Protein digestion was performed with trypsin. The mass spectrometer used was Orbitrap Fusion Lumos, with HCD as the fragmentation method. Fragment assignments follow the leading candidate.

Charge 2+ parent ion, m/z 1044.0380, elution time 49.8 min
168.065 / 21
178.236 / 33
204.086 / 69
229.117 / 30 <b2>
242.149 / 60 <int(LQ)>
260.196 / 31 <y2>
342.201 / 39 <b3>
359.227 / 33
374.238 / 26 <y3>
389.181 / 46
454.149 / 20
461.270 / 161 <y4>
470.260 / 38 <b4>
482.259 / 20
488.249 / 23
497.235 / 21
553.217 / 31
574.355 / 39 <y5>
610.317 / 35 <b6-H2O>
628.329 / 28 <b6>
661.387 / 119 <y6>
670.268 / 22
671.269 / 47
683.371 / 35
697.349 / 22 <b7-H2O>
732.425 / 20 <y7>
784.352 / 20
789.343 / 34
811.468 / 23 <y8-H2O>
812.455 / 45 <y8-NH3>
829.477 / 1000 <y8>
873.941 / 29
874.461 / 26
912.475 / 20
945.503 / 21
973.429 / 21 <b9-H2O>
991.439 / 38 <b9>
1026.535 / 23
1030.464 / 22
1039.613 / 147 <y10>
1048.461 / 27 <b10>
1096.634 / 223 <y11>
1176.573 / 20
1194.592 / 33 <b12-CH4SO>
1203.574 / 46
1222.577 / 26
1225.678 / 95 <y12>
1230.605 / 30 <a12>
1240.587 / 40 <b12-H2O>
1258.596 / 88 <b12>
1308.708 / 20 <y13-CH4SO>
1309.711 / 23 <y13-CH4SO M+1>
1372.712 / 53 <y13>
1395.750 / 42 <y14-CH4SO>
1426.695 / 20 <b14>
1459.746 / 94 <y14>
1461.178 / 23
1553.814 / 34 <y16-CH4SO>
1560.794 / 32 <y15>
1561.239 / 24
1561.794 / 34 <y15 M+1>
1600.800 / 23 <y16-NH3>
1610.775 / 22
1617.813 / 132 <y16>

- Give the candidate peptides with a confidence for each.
  LDLQGTSM(+15.99)EGPIPASISNLK, 99%